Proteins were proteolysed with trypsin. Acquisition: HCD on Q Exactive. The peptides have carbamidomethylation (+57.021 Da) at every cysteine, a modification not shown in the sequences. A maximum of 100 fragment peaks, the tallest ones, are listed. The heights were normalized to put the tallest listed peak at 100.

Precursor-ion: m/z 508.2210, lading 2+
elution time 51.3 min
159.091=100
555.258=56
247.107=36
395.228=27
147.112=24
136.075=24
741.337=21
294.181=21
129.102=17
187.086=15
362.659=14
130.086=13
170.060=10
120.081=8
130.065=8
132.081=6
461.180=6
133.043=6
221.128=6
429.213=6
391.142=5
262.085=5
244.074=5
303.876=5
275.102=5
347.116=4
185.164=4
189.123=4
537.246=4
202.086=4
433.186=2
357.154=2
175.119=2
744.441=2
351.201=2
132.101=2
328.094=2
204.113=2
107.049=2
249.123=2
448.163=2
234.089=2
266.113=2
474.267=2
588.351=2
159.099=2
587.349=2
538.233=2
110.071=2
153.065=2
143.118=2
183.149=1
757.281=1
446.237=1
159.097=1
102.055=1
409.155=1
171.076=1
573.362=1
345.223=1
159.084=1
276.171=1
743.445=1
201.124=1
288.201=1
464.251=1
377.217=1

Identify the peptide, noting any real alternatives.
[Gln->pyro-Glu]-QYWCTFK [almost certain]

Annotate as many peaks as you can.
imm F = 120.081; y1-H2O = 129.102; y1-NH3 = 130.086; imm C(cam) = 133.043; imm Y = 136.075; y1 = 147.112; imm W = 159.091; int(TF-CO) = 221.128; int(CT-CO) = 234.089; int(CT-H2O) = 244.074; a2 = 247.107; int(TF) = 249.123; int(CT) = 262.085; b2 = 275.102; y2-H2O = 276.171; y2 = 294.181; int(WC) = 347.116; y5-NH3++ = 362.659; y3-H2O = 377.217; int(CTF-H2O) = 391.142; y3 = 395.228; int(CTF) = 409.155; a3 = 433.186; int(WCT) = 448.163; b3 = 461.180; y4-H2O = 537.246; y4-NH3 = 538.233; y4 = 555.258; y5 = 741.337